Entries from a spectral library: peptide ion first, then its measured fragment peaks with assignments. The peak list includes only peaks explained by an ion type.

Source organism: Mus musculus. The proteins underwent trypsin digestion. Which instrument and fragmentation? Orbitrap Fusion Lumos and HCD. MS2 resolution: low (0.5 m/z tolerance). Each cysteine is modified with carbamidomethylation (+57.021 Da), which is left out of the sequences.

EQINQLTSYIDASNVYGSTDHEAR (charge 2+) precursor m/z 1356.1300
175.2 (230) y1
240.1 (308) b2-H2O
246.1 (330) y2
258.0 (426) b2
353.2 (195) b3-H2O
371.2 (108) b3
375.1 (145) y3
485.2 (244) b4
512.2 (999) y4
513.2 (165) y4 M+1
595.3 (584) b5-H2O
613.2 (465) b5
627.3 (250) y5
708.3 (235) b6-H2O
709.3 (243) b6-NH3
711.3 (130) y6-NH3
726.3 (308) b6
728.3 (218) y6
809.3 (211) b7-H2O
815.3 (216) y7
872.3 (988) y8
873.3 (306) y8 M+1
1035.4 (201) y9
1248.5 (108) y11
1406.5 (205) y13
1521.6 (91) y14
1634.7 (261) y15
Conf.: 0.99

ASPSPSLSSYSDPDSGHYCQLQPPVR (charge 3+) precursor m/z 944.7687
110.2 (29) imm H
131.1 (43) a2
157.1 (146) y1-H2O
159.1 (43) b2
175.2 (46) y1
238.1 (31) b3-H2O
325.1 (35) b4-H2O
343.1 (50) b4
371.2 (31) y3
451.2 (58) y4-NH3
468.3 (555) y4
469.2 (115) y4 M+1
596.4 (105) y5
597.3 (34) y5 M+1
622.3 (38) b7-H2O
640.4 (30) b7
649.4 (59) y10^2
721.5 (155) y12^2
827.6 (999) y14^2
831.1 (655) y22^3
837.4 (201) y7
838.4 (79) y7 M+1
859.8 (73) y23^3
885.1 (112) y15^2
892.4 (146) y24^3
928.6 (229) y16^2
997.4 (84) y8
1245.8 (162) y22^2
1289.3 (54) y23^2
1653.8 (52) y14
Conf.: 0.99